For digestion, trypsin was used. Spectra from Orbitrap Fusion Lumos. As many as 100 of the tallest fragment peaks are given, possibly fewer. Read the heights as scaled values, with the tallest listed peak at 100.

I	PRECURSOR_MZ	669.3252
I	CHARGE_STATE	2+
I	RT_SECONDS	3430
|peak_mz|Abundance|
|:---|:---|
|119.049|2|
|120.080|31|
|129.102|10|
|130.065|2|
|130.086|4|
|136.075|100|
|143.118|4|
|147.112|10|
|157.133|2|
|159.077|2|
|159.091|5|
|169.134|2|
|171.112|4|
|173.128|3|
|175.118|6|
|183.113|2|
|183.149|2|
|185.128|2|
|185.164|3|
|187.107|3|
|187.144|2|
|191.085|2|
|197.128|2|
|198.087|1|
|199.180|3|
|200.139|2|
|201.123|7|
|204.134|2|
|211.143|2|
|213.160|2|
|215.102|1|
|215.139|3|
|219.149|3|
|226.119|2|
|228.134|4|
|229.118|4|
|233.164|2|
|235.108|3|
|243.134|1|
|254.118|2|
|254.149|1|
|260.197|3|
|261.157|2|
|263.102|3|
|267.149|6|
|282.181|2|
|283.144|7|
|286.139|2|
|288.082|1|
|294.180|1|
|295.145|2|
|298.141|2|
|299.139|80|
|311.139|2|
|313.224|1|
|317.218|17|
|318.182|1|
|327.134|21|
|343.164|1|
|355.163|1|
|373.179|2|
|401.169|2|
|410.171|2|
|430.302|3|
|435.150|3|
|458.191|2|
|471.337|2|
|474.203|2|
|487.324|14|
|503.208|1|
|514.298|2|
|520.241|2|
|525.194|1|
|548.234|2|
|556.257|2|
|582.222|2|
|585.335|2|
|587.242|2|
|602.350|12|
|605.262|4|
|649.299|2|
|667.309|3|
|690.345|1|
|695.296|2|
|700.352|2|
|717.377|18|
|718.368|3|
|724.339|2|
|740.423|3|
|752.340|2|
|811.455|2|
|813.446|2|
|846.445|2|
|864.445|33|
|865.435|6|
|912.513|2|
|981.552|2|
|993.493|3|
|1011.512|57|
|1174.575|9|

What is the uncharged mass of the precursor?
1336.636 Da, where the mass equals 2 times (m/z − 1.00728).

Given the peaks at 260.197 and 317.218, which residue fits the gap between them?
A residue mass of 57.021, that of glycine (G), matches the observed gap of 57.021.

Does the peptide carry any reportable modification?
The answer is no.

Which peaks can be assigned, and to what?
  147.112 y1 +K
  260.197 y2 +L
  317.218 y3 +G
  430.302 y4 +L
  487.324 y5 +G
  602.350 y6 +D
  717.377 y7 +D
  864.445 y8 +F
  1011.512 y9 +F
  1174.575 y10 +Y
  327.134 b2 +YY
  474.203 b3 +F
  129.102 y1-H2O
  130.086 y1-NH3
  700.352 y7-NH3
  299.139 a2
  143.118 int(GL-CO)
  171.112 int(GL)
  228.134 int(GLG)
  235.108 int(FD-CO)
  263.102 int(FD)
  267.149 int(FF-CO)
  283.144 int(YF-CO)
  286.139 int(DGL)
  288.082 int(DDG)
  295.145 int(FF)
  311.139 int(YF)
  401.169 int(DDGL)
  410.171 int(FFD)
  435.150 int(FDDG)
  525.194 int(FFDD)
  120.080 immonium F
  136.075 immonium Y

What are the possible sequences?
YYFFDDGLGLK 99%

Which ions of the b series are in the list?
b2 and b3.

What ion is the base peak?
m/z 136.075 = immonium Y; the immonium ion of tyrosine.

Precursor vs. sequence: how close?
Theory gives m/z 669.3243; the error is then +1.4 ppm.